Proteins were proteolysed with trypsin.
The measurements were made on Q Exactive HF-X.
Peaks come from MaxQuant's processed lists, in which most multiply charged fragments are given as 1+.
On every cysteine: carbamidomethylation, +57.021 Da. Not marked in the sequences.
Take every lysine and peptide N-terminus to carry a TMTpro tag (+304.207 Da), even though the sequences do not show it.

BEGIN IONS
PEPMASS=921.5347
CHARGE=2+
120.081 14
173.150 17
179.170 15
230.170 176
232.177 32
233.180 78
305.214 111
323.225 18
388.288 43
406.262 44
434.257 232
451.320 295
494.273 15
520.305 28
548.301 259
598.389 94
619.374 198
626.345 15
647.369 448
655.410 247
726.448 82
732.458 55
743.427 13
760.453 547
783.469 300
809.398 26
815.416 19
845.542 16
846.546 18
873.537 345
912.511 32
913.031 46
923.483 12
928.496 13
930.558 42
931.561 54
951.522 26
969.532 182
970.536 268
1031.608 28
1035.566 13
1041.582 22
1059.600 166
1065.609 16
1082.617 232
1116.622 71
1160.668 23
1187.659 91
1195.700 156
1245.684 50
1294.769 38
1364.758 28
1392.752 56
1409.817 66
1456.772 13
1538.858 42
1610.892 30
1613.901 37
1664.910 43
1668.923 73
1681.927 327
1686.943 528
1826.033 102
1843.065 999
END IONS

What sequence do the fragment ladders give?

Taking the precursor at m/z 921.5347 with its charge of 2+, we get a neutral mass of 1841.055 Da.

Reading from the C-terminal end, the y series starts at water plus a proton (19.018):
y1 451.320: +432.302 = K(+304.21)
y2 598.389: +147.069 = F
y3 655.410: +57.021 = G
y4 726.448: +71.038 = A
y5 783.469: +57.021 = G
y6 912.511: +129.042 = E
y7 969.532: +57.021 = G
y8 1082.617: +113.085 = L/I
y9 1195.700: +113.083 = L/I
y10 1294.769: +99.069 = V
Step from the final y ion to the whole peptide (MH+): 547.29 = a gap that may be D + Q, or E + N, or G + W, after taking off the terminal +304.21 (this step gives no order)

b-ion series, N-terminus onward, starting at 1.007 (a proton):
b1 434.257: +433.250 = E with the terminal +304.21
b2 548.301: +114.044 = N
b3 647.369: +99.068 = V
b4 760.453: +113.084 = L/I
b5 873.537: +113.084 = L/I
b6 930.558: +57.021 = G
b7 1059.600: +129.042 = E
b8 1116.622: +57.022 = G
b9 1187.659: +71.037 = A
Taking water and the last b ion from MH+ leaves 636.39 = a stretch of undetermined residues

With a calculated mass of 1841.054 Da, ENVLLGEGAGFK is the matched peptide. The steps do not tell L from I, so the letters chosen there are not shown by the ladders.

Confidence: secure
Interpreted peaks: 451.320 y1 +K, 598.389 y2 +F, 655.410 y3 +G, 726.448 y4 +A, 783.469 y5 +G, 912.511 y6 +E, 969.532 y7 +G, 1082.617 y8 +L, 1195.700 y9 +L, 1294.769 y10 +V, 434.257 b1 +E, 548.301 b2 +N, 647.369 b3 +V, 760.453 b4 +L, 873.537 b5 +L, 930.558 b6 +G, 1059.600 b7 +E, 1116.622 b8 +G, 1187.659 b9 +A, 951.522 y7-H2O, 743.427 b4-NH3, 1041.582 b7-H2O, 406.262 a1, 520.305 a2, 619.374 a3, 732.458 a4, 845.542 a5, 1031.608 a7, 120.081 imm F, 305.214 tag ion, 846.546 a5 iso1